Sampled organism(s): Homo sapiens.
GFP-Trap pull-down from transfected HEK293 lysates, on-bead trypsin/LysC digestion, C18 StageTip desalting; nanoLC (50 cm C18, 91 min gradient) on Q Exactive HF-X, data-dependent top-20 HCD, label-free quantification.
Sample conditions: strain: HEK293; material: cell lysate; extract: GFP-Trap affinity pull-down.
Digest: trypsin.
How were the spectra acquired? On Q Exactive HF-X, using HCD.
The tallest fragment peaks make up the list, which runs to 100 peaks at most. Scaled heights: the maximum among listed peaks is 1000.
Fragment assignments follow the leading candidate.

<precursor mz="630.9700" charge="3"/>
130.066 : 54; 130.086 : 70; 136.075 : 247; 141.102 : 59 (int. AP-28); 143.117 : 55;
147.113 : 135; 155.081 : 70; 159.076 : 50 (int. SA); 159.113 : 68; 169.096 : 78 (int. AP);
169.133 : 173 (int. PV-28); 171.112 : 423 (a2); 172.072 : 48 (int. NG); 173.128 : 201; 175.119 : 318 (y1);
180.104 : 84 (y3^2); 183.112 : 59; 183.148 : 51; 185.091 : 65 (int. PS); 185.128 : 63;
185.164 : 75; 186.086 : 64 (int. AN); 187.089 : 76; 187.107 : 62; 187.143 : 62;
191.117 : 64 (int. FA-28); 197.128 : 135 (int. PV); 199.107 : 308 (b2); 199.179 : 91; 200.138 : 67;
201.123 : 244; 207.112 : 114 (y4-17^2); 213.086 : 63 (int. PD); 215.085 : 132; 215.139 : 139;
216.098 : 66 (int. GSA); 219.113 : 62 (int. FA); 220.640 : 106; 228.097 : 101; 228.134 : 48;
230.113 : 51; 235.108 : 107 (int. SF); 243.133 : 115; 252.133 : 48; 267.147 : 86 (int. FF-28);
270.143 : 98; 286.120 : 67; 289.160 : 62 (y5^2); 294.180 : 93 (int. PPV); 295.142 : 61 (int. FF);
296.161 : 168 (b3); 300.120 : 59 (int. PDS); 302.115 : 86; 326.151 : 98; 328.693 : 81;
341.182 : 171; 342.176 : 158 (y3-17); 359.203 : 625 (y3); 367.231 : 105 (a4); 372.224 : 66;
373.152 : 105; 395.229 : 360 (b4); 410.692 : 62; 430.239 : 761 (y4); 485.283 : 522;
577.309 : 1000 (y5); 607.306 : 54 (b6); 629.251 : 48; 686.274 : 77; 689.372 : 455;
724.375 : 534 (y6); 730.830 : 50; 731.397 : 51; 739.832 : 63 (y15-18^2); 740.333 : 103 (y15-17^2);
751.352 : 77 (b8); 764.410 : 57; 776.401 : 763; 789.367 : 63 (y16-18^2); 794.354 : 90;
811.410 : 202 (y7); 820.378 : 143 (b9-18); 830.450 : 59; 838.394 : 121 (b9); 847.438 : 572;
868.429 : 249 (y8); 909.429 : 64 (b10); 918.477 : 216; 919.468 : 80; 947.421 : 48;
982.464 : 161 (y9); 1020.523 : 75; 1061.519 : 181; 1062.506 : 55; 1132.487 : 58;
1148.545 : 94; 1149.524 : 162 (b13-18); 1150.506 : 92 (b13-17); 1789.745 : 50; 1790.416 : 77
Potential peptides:
* TPPVPDSGSANGSFFAPSR - 99%
Modifications: none
Chemical formula: C83H123N23O28
Monoisotopic mass: 1889.8908 Da
From protein: Mid1-interacting protein 1 (MID1IP1, Q9NPA3)
Measured neutral mass: 1889.888 Da
Order not shown by the fragments: T1-P2, P5-D6, S7-G8, P17-S18